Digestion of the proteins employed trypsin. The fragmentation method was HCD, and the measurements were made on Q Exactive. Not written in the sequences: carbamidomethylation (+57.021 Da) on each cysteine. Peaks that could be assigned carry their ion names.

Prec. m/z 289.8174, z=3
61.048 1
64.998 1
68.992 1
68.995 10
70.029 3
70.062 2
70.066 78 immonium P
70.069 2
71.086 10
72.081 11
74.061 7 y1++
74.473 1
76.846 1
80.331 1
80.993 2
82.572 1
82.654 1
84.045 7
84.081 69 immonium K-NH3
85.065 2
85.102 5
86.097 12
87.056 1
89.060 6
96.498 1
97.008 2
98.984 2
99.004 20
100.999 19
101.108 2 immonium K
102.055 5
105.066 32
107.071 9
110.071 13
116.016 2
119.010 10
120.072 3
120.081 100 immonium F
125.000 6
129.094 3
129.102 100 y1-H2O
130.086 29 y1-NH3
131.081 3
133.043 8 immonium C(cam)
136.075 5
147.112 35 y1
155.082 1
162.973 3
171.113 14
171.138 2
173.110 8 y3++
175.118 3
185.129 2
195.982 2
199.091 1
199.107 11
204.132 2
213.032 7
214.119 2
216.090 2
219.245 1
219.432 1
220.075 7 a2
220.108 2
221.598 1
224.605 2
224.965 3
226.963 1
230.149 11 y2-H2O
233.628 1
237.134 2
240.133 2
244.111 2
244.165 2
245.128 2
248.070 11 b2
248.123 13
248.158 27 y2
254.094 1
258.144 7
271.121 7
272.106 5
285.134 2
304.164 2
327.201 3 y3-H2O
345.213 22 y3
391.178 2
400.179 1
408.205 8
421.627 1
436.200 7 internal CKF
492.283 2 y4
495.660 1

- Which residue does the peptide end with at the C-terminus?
  Lysine, written K.

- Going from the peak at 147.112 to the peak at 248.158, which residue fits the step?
  The spacing comes out at 101.046. That corresponds to threonine (T), residue mass 101.048.

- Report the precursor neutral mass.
  Mass (neutral) 866.430 Da, computed as (m/z − 1.00728) × 3.

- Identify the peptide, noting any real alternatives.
  SCKFPTK (confidence 95%)

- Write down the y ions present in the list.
  y1, y2, y3 and y4.

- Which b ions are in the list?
  b2.

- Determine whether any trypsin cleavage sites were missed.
  Total missed: 1 (after K3).